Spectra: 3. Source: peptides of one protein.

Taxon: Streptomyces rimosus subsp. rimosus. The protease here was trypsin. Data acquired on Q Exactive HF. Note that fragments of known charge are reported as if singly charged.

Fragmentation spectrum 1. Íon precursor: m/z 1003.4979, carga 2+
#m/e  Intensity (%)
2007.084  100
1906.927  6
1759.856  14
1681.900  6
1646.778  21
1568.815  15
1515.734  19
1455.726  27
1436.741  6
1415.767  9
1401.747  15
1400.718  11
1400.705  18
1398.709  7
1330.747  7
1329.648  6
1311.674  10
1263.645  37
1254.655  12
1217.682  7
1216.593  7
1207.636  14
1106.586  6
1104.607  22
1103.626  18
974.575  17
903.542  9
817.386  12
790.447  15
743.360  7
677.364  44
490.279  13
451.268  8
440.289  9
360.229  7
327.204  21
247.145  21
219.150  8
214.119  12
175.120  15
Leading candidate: VFIMDHC(cam)EALLPEYLR
Probability correct: 0.99
Identified fragments: y1 175.120, a2 219.150, b2 247.145, b3 360.229, y3 451.268, y5 677.364, b6 743.360, y6 790.447, y7 903.542, y8 974.575, y10 1263.645, b11 1329.648, y11 1400.705, y12 1515.734, y13 1646.778, y14 1759.856, y15 1906.927

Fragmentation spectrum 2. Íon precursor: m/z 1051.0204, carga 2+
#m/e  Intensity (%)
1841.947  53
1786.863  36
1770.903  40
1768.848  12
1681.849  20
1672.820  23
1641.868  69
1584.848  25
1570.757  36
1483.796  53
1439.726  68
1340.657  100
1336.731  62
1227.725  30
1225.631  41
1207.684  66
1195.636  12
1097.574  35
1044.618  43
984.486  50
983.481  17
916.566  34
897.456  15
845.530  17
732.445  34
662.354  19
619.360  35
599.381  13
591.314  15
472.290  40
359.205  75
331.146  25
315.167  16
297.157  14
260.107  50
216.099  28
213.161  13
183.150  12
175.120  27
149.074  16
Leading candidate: MQAEGTFEYQALLFLPSR
Probability correct: 0.99
Identified fragments: y1 175.120, b2 260.107, b3 331.146, y3 359.205, y4 472.290, y5 619.360, y6 732.445, y7 845.530, y8 916.566, y9 1044.618, y10 1207.684, y11 1336.731, y12 1483.796, y13 1584.848, y14 1641.868, y15 1770.903, y16 1841.947

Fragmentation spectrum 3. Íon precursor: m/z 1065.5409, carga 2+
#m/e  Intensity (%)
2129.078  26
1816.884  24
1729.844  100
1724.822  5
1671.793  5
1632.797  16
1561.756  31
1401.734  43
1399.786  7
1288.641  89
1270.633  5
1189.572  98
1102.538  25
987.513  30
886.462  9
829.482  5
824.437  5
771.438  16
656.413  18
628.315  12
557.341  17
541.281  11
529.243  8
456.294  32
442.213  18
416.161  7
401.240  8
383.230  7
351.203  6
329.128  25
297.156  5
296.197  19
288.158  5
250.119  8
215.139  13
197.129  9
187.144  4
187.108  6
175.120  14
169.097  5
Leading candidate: LTVSPAC(cam)IVSDTDDVTPALR
Probability correct: 0.99
Identified fragments: int. PA 169.097, y1 175.120, int. VS 187.108, a2 187.144, b2-H2O 197.129, b2 215.139, int. TVS 288.158, b3-H2O 296.197, int. PAC(cam) 329.128, b4-H2O 383.230, b4 401.240, int. SPAC(cam) 416.161, int. PAC(cam)I 442.213, y4 456.294, int. PAC(cam)IV 541.281, y5 557.341, int. PAC(cam)IVS 628.315, y6 656.413, y7 771.438, b8-H2O 824.437, y8 886.462, y9 987.513, y10 1102.538, y11 1189.572, y12-H2O 1270.633, y12 1288.641, y13 1401.734, y14 1561.756, y15 1632.797, y16 1729.844, y17 1816.884

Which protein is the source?
Chaperone protein HtpG (htpG, A0ABY3Z9B6).

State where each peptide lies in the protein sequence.
MQAEGTFEYQALLFLPSR (281-298), VFIMDHCEALLPEYLR (319-334), LTVSPACIVSDTDDVTPALR (546-565).

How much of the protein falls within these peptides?
54 of 644 residues covered (8%).